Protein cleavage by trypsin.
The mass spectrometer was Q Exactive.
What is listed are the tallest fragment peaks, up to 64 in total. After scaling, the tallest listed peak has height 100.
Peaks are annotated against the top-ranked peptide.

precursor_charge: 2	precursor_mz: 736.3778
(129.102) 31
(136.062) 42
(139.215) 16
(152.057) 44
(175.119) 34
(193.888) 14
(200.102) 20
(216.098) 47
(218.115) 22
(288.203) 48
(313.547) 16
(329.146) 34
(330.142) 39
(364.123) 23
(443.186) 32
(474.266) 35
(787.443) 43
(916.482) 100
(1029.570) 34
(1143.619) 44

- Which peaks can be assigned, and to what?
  {"175.119": "y_1 +R", "288.203": "y_2 +L", "474.266": "y_4 +GE", "787.443": "y_7 +NAK", "916.482": "y_8 +E", "1029.570": "y_9 +I", "1143.619": "y_10 +N", "329.146": "b_3 +[+42.0106]-ASQ", "443.186": "b_4 +N", "216.098": "int(SQ)", "330.142": "int(SQN)"}

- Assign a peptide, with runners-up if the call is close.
  1) [+42.0106]-ASQNIENAKGELR (confidence 99%)

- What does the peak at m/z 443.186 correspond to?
  The ion b_4 gives the peak at m/z 443.186; it corresponds to the first 4 residues (ASQN), charge 1+.